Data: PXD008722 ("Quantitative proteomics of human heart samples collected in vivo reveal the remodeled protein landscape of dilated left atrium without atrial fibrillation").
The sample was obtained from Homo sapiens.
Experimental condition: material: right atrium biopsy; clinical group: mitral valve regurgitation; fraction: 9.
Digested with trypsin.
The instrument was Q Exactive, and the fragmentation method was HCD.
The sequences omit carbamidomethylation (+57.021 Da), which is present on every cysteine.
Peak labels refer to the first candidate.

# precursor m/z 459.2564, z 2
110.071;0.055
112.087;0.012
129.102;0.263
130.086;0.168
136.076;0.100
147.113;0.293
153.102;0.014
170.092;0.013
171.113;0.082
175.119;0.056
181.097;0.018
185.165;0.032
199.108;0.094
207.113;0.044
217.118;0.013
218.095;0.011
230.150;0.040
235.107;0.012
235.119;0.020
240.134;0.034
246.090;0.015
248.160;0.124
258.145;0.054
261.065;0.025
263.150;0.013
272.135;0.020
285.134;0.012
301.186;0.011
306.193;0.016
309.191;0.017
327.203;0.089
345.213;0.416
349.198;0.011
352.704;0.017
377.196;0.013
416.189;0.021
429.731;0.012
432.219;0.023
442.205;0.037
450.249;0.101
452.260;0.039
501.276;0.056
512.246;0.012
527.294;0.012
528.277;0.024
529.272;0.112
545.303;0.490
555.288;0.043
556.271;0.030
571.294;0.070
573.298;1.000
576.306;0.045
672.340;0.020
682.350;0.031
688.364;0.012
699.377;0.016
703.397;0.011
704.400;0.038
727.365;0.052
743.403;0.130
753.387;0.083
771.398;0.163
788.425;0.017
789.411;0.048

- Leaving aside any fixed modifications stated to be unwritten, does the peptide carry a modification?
  Yes: deamidation on N2.

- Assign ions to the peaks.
  y1 at 147.113, y2 at 248.160, y3 at 345.213, b2 at 272.135, b5 at 573.298, b7 at 771.398, y1-H2O at 129.102, y1-NH3 at 130.086, y2-H2O at 230.150, y3-H2O at 327.203, b4-H2O at 442.205, b5-H2O at 555.288, b5-NH3 at 556.271, b7-H2O at 753.387, b7-H2O²⁺ at 377.196, a5 at 545.303, a7 at 743.403, precursor-H2O²⁺ at 450.249, internal-PT-CO at 171.113, internal-PT-H2O at 181.097, internal-PT at 199.108, Imm-R-NH3 at 112.087

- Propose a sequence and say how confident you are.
  RN(+0.98)STIPTK (prob. 98%)

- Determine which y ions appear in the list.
  y1, y2 and y3.

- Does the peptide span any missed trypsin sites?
  1, on the C-terminal side of R1.